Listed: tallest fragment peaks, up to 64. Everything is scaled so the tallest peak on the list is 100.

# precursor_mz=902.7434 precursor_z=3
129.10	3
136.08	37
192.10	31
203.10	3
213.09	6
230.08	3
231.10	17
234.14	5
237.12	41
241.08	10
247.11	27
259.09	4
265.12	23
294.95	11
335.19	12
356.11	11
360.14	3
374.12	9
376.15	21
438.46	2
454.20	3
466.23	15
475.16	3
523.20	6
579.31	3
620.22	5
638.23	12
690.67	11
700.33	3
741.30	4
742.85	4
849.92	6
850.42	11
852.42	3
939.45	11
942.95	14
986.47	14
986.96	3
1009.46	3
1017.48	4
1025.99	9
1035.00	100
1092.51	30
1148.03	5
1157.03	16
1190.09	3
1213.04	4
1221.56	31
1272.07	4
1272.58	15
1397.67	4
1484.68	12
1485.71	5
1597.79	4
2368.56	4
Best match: YTEEDPSGETLSSENKSSWLMTSK
Assignment confidence: 99%
Chemical formula: C114H176N28O46S | Monoisotopic mass: 2705.2014 Da | From protein: DNA excision repair protein ERCC-6-like (ERCC6L, Q2NKX8) | Precursor neutral mass: 2705.208 Da | Order not fixed by the main ion series: G8-E9, S13-K16, S18-W19, S23-K24
Fragment matches: 1035.00 y19²⁺, 237.12 a2, 136.08 imm. Y, 1221.56 y22²⁺, 1092.51 y20²⁺, 247.11 b2-H2O, 265.12 b2, 376.15 b3-H2O, 231.10 internal TE, 1157.03 y21²⁺, 466.23 y4, 986.47 y18²⁺, 942.95 y17²⁺, 335.19 y3, 1484.68 y13, 638.23 b5, 356.11 internal EED-H2O, 850.42 y15²⁺+i, 939.45 y8, 241.08 internal EE-H2O, 374.12 internal EED, 1025.99 y19-H2O²⁺, 213.09 internal DP, 523.20 b4, 849.92 y15²⁺, 1148.03 y21-H2O²⁺, 620.22 b5-H2O, 234.14 y2, 1213.04 y22-NH3²⁺, 1272.07 y23²⁺, 259.09 internal EE, 742.85 y13²⁺, 1597.79 y14, 1397.67 y12, 203.10 internal TE-CO, 852.42 y7, 579.31 y5, 475.16 internal TEED, 360.14 internal TEE, 129.10 y1-H2O

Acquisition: The sample analysed here came from Homo sapiens. The digest was prepared with trypsin. For these spectra the fragmentation method was HCD.